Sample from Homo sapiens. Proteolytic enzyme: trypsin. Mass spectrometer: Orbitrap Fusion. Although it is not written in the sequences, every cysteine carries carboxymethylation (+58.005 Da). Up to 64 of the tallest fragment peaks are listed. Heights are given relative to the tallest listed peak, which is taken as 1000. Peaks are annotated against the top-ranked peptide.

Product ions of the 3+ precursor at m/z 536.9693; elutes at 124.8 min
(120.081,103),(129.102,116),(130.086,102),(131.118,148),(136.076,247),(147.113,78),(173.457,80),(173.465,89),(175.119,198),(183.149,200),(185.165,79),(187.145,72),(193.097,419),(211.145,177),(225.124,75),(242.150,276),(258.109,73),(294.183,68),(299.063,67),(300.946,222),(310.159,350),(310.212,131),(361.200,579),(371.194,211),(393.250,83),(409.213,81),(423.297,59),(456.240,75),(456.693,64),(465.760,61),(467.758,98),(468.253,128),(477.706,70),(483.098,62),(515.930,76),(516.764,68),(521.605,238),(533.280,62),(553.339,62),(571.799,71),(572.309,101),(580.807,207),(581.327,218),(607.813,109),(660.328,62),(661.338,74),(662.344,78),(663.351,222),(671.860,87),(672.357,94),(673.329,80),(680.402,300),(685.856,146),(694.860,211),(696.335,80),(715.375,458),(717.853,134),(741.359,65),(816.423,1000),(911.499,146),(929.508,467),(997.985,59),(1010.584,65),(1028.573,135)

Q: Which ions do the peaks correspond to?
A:
y1: 175.119
internal PI-CO: 183.149
internal PI: 211.145
b2-NH3: 225.124
b2: 242.150
internal QE: 258.109
internal PIV: 310.212
y2: 361.200
b3: 371.194
internal PIVL: 423.297
b4: 468.253
a5: 553.339
b5: 581.327
b6: 680.402
y3: 715.375
y4: 816.423
y5-H2O: 911.499
y5: 929.508
y6: 1028.573

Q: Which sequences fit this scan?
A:
#1 LQEPIVLTK(+226.08)WR 90%

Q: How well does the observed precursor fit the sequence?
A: The calculated m/z comes out at 536.9692, for an error of +0.2 ppm.

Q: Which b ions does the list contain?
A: b2, b3, b4, b5 and b6.

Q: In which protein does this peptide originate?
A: Rho GTPase-activating protein 12 (ARHGAP12, Q8IWW6), residues 411 to 421.